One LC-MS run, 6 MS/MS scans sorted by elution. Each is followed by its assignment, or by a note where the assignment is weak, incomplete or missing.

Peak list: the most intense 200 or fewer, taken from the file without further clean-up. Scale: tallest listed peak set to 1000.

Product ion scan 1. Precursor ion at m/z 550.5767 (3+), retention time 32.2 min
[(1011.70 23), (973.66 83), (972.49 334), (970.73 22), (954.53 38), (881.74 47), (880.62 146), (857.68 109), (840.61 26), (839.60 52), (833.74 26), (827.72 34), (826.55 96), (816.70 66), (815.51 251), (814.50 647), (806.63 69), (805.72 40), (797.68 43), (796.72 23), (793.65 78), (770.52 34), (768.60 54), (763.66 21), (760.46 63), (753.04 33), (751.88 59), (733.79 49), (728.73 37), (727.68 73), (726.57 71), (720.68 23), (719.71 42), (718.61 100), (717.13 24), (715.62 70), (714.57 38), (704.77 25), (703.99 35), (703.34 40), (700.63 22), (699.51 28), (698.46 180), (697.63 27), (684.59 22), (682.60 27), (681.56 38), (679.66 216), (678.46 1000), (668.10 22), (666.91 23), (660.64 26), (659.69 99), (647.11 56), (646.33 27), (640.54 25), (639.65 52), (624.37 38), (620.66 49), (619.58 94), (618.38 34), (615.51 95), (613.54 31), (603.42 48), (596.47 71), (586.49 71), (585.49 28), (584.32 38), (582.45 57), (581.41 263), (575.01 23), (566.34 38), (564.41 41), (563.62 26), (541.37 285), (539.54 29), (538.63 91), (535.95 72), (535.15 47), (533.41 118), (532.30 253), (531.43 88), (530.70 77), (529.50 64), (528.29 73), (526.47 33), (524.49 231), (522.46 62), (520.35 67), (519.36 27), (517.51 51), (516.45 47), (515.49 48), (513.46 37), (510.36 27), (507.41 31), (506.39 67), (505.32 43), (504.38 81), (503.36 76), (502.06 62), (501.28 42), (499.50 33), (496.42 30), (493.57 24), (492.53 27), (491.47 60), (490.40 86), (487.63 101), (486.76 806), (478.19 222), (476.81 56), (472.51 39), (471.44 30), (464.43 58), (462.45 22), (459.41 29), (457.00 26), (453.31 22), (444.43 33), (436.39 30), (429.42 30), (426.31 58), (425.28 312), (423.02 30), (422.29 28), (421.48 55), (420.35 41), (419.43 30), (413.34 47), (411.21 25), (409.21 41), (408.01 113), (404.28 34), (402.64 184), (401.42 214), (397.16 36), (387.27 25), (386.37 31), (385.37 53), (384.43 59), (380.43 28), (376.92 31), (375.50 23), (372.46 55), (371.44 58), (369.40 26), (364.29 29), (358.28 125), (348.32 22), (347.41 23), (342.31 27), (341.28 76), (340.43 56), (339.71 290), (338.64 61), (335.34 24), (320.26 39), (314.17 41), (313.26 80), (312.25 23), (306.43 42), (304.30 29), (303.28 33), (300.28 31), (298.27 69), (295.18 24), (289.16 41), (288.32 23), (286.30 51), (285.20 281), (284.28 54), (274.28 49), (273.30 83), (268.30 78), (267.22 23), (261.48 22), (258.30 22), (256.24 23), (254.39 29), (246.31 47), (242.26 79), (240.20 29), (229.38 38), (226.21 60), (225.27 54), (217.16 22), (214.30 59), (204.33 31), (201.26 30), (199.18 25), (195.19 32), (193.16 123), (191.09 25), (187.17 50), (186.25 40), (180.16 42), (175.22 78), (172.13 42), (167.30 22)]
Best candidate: (+57.02)-YHGHSMSDPGVSYR (favoured, 70%) / YH(+57.02)GHSMSDPGVSYR (outside chance, 10%) / other (outside chance, 20%)
Localization is not certain.
Assigned peaks (top candidate):
m/z 175.22: y1
m/z 425.28: y3
m/z 524.49: y4
m/z 581.41: y5
m/z 678.46: y6
m/z 880.62: y8
m/z 358.28: b2
m/z 972.49: b8
m/z 486.76: b8++
m/z 193.16: a1
m/z 426.31: y3 iso1
m/z 582.45: y5 iso1
m/z 679.66: y6 iso1
m/z 881.74: y8 iso1
m/z 973.66: b8 iso1

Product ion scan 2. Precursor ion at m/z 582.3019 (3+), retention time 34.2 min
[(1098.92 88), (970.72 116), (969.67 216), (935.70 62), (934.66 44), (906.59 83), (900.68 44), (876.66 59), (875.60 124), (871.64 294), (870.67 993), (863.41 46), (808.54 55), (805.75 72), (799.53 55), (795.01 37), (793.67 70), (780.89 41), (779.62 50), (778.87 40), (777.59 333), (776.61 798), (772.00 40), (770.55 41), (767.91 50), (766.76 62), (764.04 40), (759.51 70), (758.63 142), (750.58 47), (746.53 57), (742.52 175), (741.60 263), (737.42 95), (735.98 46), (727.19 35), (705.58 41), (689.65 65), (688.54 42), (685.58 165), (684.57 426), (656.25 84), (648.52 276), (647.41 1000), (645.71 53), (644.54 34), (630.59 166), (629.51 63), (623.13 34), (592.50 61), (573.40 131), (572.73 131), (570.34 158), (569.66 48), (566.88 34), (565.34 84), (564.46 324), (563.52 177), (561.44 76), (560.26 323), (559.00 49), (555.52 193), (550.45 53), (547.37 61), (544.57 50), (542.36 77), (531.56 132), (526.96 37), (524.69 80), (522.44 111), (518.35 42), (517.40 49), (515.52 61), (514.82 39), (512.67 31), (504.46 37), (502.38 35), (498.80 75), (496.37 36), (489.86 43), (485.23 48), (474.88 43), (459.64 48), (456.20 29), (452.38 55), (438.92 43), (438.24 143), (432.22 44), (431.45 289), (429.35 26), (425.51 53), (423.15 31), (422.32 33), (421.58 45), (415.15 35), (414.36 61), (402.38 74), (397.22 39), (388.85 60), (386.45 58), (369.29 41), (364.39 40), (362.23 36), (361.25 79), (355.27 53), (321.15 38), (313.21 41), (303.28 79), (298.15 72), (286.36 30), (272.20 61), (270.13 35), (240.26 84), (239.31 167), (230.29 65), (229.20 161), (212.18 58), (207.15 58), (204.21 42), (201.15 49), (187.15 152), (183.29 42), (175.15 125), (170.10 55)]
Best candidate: (+57.02)-VRELEGEVESEQKR (uncertain, 55%) / VRE(+57.02)LEGEVESEQKR (outside chance, 10%) / other (outside chance, 35%)
Localization is not certain.
Assigned peaks (top candidate):
m/z 175.15: y1
m/z 431.45: y3
m/z 647.41: y5
m/z 776.61: y6
m/z 875.60: y7
m/z 438.24: y7++
m/z 531.56: y9++
m/z 555.52: b4
m/z 684.57: b5
m/z 741.60: b6
m/z 870.67: b7
m/z 969.67: b8
m/z 629.51: y5-H2O
m/z 630.59: y5-NH3
m/z 758.63: y6-H2O
m/z 522.44: y9-H2O++
m/z 524.69: b13+++ or y13-H2O+++
m/z 648.52: y5 iso1
m/z 685.58: b5 iso1
m/z 777.59: y6 iso1
m/z 871.64: b7 iso1
m/z 876.66: y7 iso1
m/z 970.72: b8 iso1

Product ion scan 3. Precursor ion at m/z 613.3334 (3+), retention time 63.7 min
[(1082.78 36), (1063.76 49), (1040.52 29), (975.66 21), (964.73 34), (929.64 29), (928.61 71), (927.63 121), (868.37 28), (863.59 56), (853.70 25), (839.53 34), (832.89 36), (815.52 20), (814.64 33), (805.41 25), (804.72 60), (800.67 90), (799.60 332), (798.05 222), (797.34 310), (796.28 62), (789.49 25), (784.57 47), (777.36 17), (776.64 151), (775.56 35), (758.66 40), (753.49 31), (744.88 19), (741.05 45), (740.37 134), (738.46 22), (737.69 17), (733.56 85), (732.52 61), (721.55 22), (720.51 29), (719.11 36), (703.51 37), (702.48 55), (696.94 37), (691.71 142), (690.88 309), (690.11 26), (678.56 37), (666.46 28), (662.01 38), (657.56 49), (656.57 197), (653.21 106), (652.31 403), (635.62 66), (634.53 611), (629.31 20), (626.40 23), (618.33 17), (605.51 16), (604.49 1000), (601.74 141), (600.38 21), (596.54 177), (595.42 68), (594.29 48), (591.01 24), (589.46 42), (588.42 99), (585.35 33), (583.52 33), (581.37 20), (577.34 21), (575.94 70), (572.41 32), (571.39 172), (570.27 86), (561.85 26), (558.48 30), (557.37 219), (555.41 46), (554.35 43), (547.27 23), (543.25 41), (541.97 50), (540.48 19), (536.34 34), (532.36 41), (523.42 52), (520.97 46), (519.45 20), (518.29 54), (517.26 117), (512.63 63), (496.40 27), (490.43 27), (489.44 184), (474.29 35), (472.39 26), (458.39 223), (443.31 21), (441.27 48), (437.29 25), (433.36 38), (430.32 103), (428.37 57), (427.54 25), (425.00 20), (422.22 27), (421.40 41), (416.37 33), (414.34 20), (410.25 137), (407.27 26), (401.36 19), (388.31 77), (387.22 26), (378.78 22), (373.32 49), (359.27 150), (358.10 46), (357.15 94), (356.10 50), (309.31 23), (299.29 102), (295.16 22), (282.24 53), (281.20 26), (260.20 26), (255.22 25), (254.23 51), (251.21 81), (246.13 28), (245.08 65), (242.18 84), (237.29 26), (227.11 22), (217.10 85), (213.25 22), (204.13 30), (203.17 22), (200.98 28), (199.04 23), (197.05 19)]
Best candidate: IMNVIGE(+57.02)PIDERGPIK (favoured, 70%) / other (outside chance, 30%)
Assigned peaks:
m/z 260.20: y2
m/z 357.15: y3
m/z 414.34: y4
m/z 927.63: y8
m/z 634.53: y11++
m/z 690.88: y12++
m/z 740.37: y13++
m/z 797.34: y14++
m/z 359.27: b3
m/z 458.39: b4
m/z 571.39: b5
m/z 242.18: y2-H2O
m/z 217.10: a2
m/z 430.32: a4
m/z 570.27: y5 or b10++
m/z 572.41: b5 iso1
m/z 928.61: y8 iso1

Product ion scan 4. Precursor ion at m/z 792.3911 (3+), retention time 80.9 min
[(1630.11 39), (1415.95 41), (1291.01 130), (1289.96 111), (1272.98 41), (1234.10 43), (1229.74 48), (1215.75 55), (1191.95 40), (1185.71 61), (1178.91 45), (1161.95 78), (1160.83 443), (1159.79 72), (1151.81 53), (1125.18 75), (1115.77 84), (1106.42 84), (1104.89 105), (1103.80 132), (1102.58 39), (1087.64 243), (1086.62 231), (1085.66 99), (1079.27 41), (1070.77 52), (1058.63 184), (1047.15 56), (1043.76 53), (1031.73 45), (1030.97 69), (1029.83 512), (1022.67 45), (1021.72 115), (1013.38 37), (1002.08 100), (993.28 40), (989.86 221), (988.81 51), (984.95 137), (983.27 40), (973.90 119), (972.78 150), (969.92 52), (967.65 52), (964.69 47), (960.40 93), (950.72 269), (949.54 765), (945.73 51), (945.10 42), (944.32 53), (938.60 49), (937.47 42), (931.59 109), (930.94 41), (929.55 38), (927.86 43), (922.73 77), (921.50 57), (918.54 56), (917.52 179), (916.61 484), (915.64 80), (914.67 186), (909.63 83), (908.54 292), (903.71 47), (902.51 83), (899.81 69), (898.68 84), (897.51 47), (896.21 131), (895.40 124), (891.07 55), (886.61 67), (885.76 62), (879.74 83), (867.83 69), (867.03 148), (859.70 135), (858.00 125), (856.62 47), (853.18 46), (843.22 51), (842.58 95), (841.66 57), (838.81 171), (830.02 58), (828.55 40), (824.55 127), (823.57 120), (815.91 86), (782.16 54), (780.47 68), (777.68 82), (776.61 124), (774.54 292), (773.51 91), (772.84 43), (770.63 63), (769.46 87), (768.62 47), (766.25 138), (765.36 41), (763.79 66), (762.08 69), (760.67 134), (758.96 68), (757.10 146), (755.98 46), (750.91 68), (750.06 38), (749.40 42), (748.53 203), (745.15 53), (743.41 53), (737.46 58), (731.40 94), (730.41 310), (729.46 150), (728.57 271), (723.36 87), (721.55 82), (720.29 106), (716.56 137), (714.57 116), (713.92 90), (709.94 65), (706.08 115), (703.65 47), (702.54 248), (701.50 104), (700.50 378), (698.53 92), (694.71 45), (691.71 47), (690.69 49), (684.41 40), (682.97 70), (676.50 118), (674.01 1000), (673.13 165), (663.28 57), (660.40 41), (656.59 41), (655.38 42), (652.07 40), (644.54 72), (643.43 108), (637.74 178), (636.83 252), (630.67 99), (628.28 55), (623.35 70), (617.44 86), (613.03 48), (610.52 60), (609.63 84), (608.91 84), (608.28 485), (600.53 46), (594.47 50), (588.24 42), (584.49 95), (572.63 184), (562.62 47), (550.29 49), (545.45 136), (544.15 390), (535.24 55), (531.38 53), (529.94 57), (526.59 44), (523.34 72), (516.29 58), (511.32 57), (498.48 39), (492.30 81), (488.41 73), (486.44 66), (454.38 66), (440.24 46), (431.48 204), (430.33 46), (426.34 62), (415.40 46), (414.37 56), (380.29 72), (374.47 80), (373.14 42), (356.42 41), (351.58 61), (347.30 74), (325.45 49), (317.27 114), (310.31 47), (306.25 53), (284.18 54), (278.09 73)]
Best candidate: TREGNDLYHEMIE(+57.02)SGVINLK (uncertain, 45%) / TREGNDLYHEMIESGVINLK(+57.02) (outside chance, 10%) / TREGNDLYHE(+57.02)MIESGVINLK (outside chance, 5%) / other (uncertain, 40%)
Localization is not certain.
Assigned peaks (top candidate):
m/z 374.47: y3
m/z 643.43: y6
m/z 916.61: y8
m/z 1029.83: y9
m/z 1160.83: y10
m/z 1289.96: y11
m/z 713.92: y12++
m/z 949.54: b8
m/z 1086.62: b9
m/z 544.15: b9++
m/z 1215.75: b10
m/z 608.28: b10++
m/z 674.01: b11++
m/z 823.57: b13++
m/z 867.03: b14++
m/z 895.40: b15++
m/z 630.67: b16+++
m/z 898.68: y8-H2O
m/z 769.46: b7-NH3
m/z 931.59: b8-H2O
m/z 721.55: b12-H2O++
m/z 858.00: b14-H2O++
m/z 730.41: y7 or b12++
m/z 1058.63: b18++ or a9
m/z 917.52: y8 iso1
m/z 950.72: b8 iso1
m/z 1030.97: y9 iso1
m/z 1161.95: y10 iso1

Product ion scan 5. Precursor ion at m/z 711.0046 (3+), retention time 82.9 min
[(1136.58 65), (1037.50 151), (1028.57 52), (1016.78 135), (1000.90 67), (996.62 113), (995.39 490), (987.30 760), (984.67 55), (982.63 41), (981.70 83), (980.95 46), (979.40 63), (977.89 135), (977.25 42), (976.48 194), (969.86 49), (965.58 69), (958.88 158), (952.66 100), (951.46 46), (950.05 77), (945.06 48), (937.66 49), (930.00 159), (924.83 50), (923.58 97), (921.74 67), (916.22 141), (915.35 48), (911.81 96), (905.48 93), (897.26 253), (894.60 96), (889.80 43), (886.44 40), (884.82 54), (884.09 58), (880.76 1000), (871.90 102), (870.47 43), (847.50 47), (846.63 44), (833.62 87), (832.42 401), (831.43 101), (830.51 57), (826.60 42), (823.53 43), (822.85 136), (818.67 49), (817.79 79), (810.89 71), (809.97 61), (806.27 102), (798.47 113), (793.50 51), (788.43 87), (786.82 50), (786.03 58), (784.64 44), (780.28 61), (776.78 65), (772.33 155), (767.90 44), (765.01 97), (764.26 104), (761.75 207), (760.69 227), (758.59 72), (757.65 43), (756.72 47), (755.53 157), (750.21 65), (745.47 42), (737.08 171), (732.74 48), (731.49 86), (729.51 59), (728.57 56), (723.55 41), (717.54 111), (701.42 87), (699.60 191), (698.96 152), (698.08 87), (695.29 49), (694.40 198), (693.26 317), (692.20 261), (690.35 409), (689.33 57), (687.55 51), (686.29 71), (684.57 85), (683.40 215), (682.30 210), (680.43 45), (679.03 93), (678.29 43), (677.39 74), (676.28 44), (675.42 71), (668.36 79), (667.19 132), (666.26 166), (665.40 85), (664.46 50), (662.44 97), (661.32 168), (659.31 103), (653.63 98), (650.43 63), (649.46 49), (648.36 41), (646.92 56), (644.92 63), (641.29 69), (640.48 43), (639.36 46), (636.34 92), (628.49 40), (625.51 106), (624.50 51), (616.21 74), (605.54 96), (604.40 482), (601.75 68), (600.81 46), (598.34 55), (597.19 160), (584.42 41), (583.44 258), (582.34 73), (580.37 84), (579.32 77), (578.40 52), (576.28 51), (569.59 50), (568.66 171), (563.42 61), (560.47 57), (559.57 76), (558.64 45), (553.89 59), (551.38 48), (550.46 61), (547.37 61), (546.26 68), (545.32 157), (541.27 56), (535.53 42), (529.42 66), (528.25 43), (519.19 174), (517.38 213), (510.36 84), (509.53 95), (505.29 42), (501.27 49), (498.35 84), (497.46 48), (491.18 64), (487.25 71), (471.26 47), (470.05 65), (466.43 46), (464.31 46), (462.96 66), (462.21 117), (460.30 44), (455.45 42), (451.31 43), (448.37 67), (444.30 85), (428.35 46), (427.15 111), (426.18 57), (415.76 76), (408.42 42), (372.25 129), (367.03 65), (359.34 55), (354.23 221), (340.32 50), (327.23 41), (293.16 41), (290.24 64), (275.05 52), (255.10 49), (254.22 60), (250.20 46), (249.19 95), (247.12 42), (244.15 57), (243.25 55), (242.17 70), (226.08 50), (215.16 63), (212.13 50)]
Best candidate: GTGGVDTAAVADVYDISNIDR and a sodium ion in place of a proton (+21.982 Da), position not fixed by the fragments (probable, 90%)
Assigned peaks:
m/z 290.24: y2
m/z 517.38: y4
m/z 604.40: y5
m/z 717.54: y6
m/z 832.42: y7
m/z 995.39: y8
m/z 701.42: y12++
m/z 737.08: y13++
m/z 772.33: y14++
m/z 822.85: y15++
m/z 880.76: y16++
m/z 930.00: y17++
m/z 987.30: y19++
m/z 372.25: b5
m/z 487.25: b6
m/z 659.31: b8
m/z 519.19: b12++
m/z 1136.58: b13
m/z 354.23: b5-H2O
m/z 1037.50: b12 or y20++
m/z 605.54: y5 iso1

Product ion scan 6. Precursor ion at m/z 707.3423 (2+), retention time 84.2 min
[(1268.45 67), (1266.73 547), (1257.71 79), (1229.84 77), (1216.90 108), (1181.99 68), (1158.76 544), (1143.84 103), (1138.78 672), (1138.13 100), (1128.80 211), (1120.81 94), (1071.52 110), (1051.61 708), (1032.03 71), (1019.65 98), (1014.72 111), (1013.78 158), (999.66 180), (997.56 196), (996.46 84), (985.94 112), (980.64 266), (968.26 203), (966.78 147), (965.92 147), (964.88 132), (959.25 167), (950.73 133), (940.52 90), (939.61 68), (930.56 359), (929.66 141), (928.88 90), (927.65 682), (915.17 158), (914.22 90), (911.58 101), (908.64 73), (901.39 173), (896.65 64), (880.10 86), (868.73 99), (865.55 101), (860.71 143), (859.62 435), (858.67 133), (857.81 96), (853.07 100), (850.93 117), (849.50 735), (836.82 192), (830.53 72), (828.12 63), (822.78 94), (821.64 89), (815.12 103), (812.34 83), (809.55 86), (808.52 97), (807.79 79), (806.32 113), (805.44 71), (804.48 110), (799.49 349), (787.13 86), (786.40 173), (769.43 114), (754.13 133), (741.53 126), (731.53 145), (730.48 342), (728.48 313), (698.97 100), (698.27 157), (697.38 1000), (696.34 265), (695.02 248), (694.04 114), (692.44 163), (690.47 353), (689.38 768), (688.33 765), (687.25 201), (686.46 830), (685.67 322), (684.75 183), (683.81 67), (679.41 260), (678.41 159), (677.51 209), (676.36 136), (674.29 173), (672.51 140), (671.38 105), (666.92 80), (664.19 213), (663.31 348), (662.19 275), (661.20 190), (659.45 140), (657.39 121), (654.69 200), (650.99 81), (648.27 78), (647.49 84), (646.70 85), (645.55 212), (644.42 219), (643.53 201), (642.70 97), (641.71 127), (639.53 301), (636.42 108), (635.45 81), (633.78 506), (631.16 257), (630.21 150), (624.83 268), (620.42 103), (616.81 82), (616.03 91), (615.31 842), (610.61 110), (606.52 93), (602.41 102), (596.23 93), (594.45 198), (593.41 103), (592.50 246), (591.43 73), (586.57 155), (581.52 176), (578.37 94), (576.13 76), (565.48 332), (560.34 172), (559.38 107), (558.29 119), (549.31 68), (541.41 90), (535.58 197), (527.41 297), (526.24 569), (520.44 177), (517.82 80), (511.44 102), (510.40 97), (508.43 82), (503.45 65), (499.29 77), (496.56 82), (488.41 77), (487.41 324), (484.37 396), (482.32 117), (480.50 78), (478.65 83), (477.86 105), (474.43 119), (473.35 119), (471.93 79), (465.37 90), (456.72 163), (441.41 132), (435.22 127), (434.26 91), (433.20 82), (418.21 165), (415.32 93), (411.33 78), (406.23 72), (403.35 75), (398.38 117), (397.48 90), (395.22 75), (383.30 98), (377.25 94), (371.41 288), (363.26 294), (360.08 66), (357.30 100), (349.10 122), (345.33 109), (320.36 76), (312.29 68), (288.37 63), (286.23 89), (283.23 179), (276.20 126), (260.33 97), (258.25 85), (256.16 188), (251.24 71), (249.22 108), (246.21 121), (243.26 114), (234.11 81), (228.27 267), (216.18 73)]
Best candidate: (+57.02)-VVDLMAYMASKE (favoured, 75%) / other (outside chance, 25%)
Assigned peaks:
m/z 276.20: y2
m/z 363.26: y3
m/z 434.26: y4
m/z 565.48: y5
m/z 728.48: y6
m/z 799.49: y7
m/z 930.56: y8
m/z 1158.76: y10
m/z 1257.71: y11
m/z 484.37: b4
m/z 615.31: b5
m/z 686.46: b6
m/z 849.50: b7
m/z 980.64: b8
m/z 1051.61: b9
m/z 1138.78: b10
m/z 1266.73: b11
m/z 258.25: y2-H2O
m/z 345.33: y3-H2O
m/z 228.27: a2

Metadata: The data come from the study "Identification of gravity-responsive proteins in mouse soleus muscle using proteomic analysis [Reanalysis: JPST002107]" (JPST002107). organism=Mus musculus. The peptides come from proteins digested with trypsin. For these measurements the instrument was LTQ Orbitrap Elite and fragmentation was done by CID. Fragment masses are of low resolution, good to about 0.5 m/z.